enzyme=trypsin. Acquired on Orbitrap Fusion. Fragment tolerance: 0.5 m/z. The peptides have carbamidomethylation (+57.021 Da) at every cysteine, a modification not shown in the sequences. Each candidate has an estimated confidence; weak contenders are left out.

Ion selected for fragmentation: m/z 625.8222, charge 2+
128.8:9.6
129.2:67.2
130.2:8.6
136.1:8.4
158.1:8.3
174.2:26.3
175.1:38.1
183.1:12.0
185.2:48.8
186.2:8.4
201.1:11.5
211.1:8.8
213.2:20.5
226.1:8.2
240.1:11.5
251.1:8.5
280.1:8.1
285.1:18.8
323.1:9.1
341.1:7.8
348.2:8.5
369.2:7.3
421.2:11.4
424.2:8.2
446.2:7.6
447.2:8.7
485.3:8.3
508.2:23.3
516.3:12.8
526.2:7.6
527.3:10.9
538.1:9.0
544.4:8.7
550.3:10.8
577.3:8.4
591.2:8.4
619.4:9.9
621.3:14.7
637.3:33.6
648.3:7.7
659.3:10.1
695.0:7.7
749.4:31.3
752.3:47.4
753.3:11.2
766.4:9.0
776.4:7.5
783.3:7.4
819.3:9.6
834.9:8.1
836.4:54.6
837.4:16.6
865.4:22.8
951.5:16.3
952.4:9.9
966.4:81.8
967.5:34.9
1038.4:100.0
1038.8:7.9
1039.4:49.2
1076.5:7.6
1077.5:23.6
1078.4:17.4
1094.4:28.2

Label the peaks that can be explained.
ion	m/z
y(1) +R	175.1
y(3) +FV	421.2
y(4) +E	550.3
y(5) +A	621.3
y(7) +GA	749.4
y(8) +S	836.4
y(9) +D	951.5
y(10) +S	1038.4
b(2) +VL	213.2
b(11)	1076.5
y(1)-17	158.1
a(2)	185.2
y(8) M+1	837.4
y(9) M+1	952.4

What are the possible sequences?
VLSDSGAAEFVR, probability 99%

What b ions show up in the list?
b2 and b11.